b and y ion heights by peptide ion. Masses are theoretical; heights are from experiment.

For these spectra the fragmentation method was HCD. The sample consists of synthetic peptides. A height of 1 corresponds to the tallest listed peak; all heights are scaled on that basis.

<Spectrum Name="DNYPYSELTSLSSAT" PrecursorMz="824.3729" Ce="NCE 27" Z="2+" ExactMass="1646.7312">
<moz>120.066 191.103 230.077 278.135 365.167 393.140 478.251 490.193 565.283 653.257 666.330 740.289 779.415 869.331 982.415 1083.463 1170.495 1255.605</moz>
<I>0.11 0.14 1.00 0.03 0.10 0.25 0.04 0.04 0.05 0.05 0.06 0.04 0.04 0.08 0.07 0.07 0.04 0.10</I>
<assignment>"y1" "y2" "b2" "y3" "y4" "b3" "y5" "b4" "y6" "b5" "y7" "b6" "y8" "b7" "b8" "b9" "b10" "y12"</assignment>
</Spectrum>

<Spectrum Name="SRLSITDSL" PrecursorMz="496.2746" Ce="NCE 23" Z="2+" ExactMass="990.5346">
<moz>132.102 219.134 244.140 279.174 329.698 334.161 357.224 387.211 430.727 435.209 444.257 548.293 557.341 658.388 773.415 860.447</moz>
<I>0.43 0.55 0.04 0.02 0.05 0.08 0.04 0.13 0.32 0.11 0.07 0.02 0.55 0.45 1.00 0.95</I>
<assignment>"y1" "y2" "b2" "b5²⁺" "b6²⁺" "y3" "b3" "b7²⁺" "b8²⁺" "y4" "b4" "y5" "b5" "b6" "b7" "b8"</assignment>
</Spectrum>

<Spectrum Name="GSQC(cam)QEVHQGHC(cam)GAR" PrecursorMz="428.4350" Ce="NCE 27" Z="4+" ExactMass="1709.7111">
<moz>145.061 175.119 232.108 303.178 308.140 341.163 384.177 393.177 461.707 463.208 480.207 511.241 522.893 575.762 639.791 657.289</moz>
<I>0.29 0.06 0.11 0.14 0.07 0.10 0.11 0.10 0.76 0.43 1.00 0.31 0.10 0.40 0.14 0.10</I>
<assignment>"b2" "y1" "y4²⁺" "y3" "y8³⁺" "y9³⁺" "y10³⁺" "y7²⁺" "y8²⁺" "y4" "y12³⁺" "y9²⁺" "y13³⁺" "y10²⁺" "y11²⁺" "y6"</assignment>
</Spectrum>

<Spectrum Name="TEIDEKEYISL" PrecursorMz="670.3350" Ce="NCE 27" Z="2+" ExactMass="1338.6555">
<moz>132.102 219.134 231.098 332.218 344.182 459.209 504.730 588.251 604.788 716.346 752.419 845.389 881.461 996.488 1008.452 1109.573 1121.536 1208.568</moz>
<I>0.19 1.00 0.93 0.04 0.10 0.06 0.06 0.06 0.10 0.04 0.07 0.12 0.09 0.35 0.42 0.45 0.50 0.08</I>
<assignment>"y1" "y2" "b2" "y3" "b3" "b4" "b8²⁺" "b5" "b10²⁺" "b6" "y6" "b7" "y7" "y8" "b8" "y9" "b9" "b10"</assignment>
</Spectrum>

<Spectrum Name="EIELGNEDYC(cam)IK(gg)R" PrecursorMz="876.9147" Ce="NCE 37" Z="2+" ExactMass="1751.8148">
<moz>175.119 243.134 372.177 417.257 530.341 690.372 853.435 968.462 1097.504 1211.547 1268.569 1381.653 1510.695</moz>
<I>0.41 0.54 0.23 0.25 0.20 0.33 0.86 0.44 0.38 0.32 1.00 0.33 0.14</I>
<assignment>"y1" "b2" "b3" "y2" "y3" "y4" "y5" "y6" "y7" "y8" "y9" "y10" "y11"</assignment>
</Spectrum>

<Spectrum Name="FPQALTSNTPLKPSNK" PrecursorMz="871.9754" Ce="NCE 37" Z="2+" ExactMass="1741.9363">
<moz>147.113 245.128 261.156 348.188 373.187 444.224 445.241 557.308 573.336 658.356 685.886 783.472 859.431 884.520 960.479 998.563 1085.595 1186.643 1299.727 1370.764 1482.795</moz>
<I>0.09 0.17 0.21 0.17 0.15 0.27 1.00 0.10 0.16 0.02 0.03 0.27 0.03 0.05 0.02 0.03 0.10 0.11 0.07 0.08 0.04</I>
<assignment>"y1" "b2" "y2" "y3" "b3" "b4" "y4" "b5" "y5" "b6" "y13²⁺" "y7" "b8" "y8" "b9" "y9" "y10" "y11" "y12" "y13" "b14"</assignment>
</Spectrum>